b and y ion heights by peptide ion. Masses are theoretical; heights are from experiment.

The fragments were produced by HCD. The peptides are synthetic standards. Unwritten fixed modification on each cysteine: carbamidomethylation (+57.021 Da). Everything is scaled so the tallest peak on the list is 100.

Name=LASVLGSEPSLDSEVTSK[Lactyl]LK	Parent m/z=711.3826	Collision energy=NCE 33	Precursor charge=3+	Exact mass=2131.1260
> 147.1128(15) (y1)
> 185.1284(20) (b2)
> 260.1969(14) (y2)
> 272.1605(16) (b3)
> 324.7000(2) (y5^2)
> 371.2289(19) (b4)
> 460.3130(17) (y3)
> 484.3130(7) (b5)
> 541.3344(20) (b6)
> 547.3450(40) (y4)
> 648.3926(100) (y5)
> 688.3694(22) (y12^2)
> 747.4611(67) (y6)
> 757.4091(10) (b8)
> 876.5037(26) (y7)
> 941.4938(5) (b10)
> 963.5357(34) (y8)
> 1078.5626(42) (y9)
> 1169.6049(3) (b12)
> 1191.6467(8) (y10)
> 1278.6787(8) (y11)
> 1375.7314(16) (y12)

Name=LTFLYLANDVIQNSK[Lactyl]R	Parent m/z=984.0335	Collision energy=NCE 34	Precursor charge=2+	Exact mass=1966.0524
> 175.1190(22) (y1)
> 215.1390(11) (b2)
> 362.2074(40) (b3)
> 375.2350(7) (y2)
> 462.2671(12) (y3)
> 475.2915(16) (b4)
> 576.3100(21) (y4)
> 638.3548(9) (b5)
> 704.3686(26) (y5)
> 817.4526(38) (y6)
> 916.5211(31) (y7)
> 1031.5480(27) (y8)
> 1051.5459(4) (b9)
> 1145.5909(68) (y9)
> 1216.6281(100) (y10)
> 1329.7122(71) (y11)
> 1492.7754(51) (y12)
> 1605.8595(8) (y13)

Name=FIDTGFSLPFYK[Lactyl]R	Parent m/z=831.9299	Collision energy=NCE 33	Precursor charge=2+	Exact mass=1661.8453
> 175.1190(28) (y1)
> 261.1598(17) (b2)
> 375.2350(4) (y2)
> 376.1867(12) (b3)
> 538.2984(9) (y3)
> 782.4196(100) (y5)
> 895.5036(25) (y6)
> 982.5356(54) (y7)
> 1129.6040(25) (y8)
> 1186.6255(40) (y9)
> 1287.6732(27) (y10)
> 1402.7002(54) (y11)

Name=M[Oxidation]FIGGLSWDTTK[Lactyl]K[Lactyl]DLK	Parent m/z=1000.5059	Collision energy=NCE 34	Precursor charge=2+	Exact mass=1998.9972
> 147.1128(19) (y1)
> 260.1969(18) (y2)
> 295.1111(100) (b2)
> 375.2238(17) (y3)
> 408.1952(71) (b3)
> 522.2381(12) (b5)
> 575.3399(54) (y4)
> 775.4560(25) (y5)
> 876.5037(16) (y6)
> 977.5513(40) (y7)
> 1092.5782(39) (y8)
> 1278.6576(34) (y9)
> 1365.6897(64) (y10)
> 1535.7952(12) (y12)
> 1592.8167(47) (y13)
> 1705.9006(14) (y14)

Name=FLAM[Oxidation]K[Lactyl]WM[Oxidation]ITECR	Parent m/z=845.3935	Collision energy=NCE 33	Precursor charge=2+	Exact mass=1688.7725
> 175.1190(100) (y1)
> 261.1598(98) (b2)
> 332.1969(83) (b3)
> 479.2323(29) (b4)
> 678.3223(76) (y5)

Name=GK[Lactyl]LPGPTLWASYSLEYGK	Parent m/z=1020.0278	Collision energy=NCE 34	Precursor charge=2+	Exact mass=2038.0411
> 147.1128(8) (y1)
> 204.1343(21) (y2)
> 258.1448(100) (b2)
> 367.1976(25) (y3)
> 371.2289(22) (b3)
> 496.2402(9) (y4)
> 609.3243(7) (y5)
> 696.3563(13) (y6)
> 834.9171(22) (y15^2)
> 859.4196(9) (y7)
> 891.4590(4) (y16^2)
> 946.4517(26) (y8)
> 1017.4888(36) (y9)
> 1203.5681(36) (y10)
> 1316.6521(9) (y11)
> 1417.6998(5) (y12)
> 1514.7526(6) (y13)
> 1571.7740(7) (y14)
> 1668.8268(23) (y15)